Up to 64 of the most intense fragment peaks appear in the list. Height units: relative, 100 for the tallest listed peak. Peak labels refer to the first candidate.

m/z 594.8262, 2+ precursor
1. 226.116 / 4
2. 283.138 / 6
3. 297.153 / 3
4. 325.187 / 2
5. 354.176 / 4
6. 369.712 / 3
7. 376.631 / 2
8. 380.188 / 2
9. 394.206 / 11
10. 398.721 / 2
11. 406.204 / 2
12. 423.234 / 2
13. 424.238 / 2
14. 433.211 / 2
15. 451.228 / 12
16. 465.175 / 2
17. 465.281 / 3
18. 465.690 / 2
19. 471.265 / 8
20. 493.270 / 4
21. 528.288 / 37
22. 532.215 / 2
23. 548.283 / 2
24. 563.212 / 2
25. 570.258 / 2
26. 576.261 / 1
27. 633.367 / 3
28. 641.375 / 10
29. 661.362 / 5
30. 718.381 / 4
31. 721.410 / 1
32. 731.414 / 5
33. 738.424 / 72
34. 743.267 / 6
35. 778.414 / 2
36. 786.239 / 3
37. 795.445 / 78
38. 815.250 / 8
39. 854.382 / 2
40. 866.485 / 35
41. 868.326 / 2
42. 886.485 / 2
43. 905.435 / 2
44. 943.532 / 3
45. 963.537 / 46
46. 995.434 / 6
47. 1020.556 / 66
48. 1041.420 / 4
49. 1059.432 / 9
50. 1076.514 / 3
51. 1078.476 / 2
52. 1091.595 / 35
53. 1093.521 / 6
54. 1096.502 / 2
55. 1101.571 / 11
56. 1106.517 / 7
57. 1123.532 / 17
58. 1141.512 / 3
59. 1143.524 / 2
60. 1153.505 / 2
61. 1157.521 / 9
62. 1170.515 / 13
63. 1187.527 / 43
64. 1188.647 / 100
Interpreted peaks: precursor at 1188.647; y9 at 795.445; y8 at 738.424; y12 at 1020.556; y11 at 963.537; y6 at 528.288; y13 at 1091.595; y10 at 866.485; b6 at 451.228; b5 at 394.206; y7 at 641.375; y5 at 471.265; internal-GPAG at 283.138; b8 at 661.362; b9 at 718.381; b3 at 226.116; a8 at 633.367; y8^2+ at 369.712; internal-AGPA at 297.153; b7 at 548.283; y9-17 at 778.414; a6 at 423.234; internal-GPIG at 325.187; b11 at 886.485; b6-18 at 433.211; y8-17 at 721.410
Shortlist:
1) PAGPAGPIGPAGAR (0.99)
Modified residues: none
Elemental formula: C52H85N17O15
Calculated mass: 1187.6411 Da
Precursor error: -2.7 ppm
Bond coverage: 10 of 13
Termini: one end was not made by the enzyme
Residues the ladder does not order: P10-A11, G12-R14

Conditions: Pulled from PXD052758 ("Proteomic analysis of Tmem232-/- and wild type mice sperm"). Taxonomy: Mus musculus. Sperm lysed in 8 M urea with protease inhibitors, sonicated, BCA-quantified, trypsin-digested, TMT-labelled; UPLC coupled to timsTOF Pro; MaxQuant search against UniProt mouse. Sample details: material: sperm from caudal epididymis; time: 8 weeks old; multiplexed genotypes: Tmem232 knockout and wild type. Enzyme: trypsin. Tandem mass spectra were obtained on timsTOF Pro. Where isotope peaks gave a fragment's charge, it was converted to its singly charged m/z.